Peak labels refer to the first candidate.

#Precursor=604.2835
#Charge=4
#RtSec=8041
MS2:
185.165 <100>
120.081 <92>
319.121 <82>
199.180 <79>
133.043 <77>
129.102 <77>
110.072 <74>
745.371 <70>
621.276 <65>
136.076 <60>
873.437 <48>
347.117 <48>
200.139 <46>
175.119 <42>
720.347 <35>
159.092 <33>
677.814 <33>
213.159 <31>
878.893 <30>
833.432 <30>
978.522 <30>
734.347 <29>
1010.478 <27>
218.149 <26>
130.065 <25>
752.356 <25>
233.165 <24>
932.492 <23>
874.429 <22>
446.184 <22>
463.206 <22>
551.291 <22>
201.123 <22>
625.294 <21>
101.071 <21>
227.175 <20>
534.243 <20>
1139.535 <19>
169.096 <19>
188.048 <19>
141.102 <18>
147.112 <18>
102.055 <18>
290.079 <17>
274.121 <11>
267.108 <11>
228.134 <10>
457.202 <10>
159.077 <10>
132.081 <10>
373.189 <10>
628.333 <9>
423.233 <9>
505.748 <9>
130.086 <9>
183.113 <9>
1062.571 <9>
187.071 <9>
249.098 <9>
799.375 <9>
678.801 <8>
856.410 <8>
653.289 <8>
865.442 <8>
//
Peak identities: y1 = 175.12, y3 = 423.23, y4 = 551.29, y6 = 745.37, y7 = 873.44, y8^2 = 505.75, y9 = 1139.54, y11^2 = 677.81, y14^2 = 878.89, b2 = 213.16, b3 = 373.19, y7-NH3 = 856.41, y10-H2O^2 = 625.29, a2 = 185.17, int C(cam)WV = 446.18, immonium Q = 101.07, immonium E = 102.06, immonium H = 110.07, immonium F = 120.08, immonium C(cam) = 133.04, immonium W = 159.09
Assignment: VIC(cam)WVC(cam)ELSQEHQGHQTFR - almost certain, 99%
Formula: C104H156N32O31S2 | Error: -0.3 ppm | Explained intensity: 42% | Source protein: E3 ubiquitin-protein ligase TRIM22 (TRIM22, Q8IYM9) | Position in protein: 114-132 | Taxon: Homo sapiens | Order not fixed by the main ion series: V1-I2, W4-V5, C6-L8, S9-Q10, G14-H15, T17-F18

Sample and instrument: The sample material stems from Homo sapiens. The sample: material: peripheral blood mononuclear cells; treatment: untreated control; extract: nuclear proteins; method: Q Exactive LC-MS/MS. Peptides were produced with trypsin as the protease. The spectra were recorded with HCD fragmentation.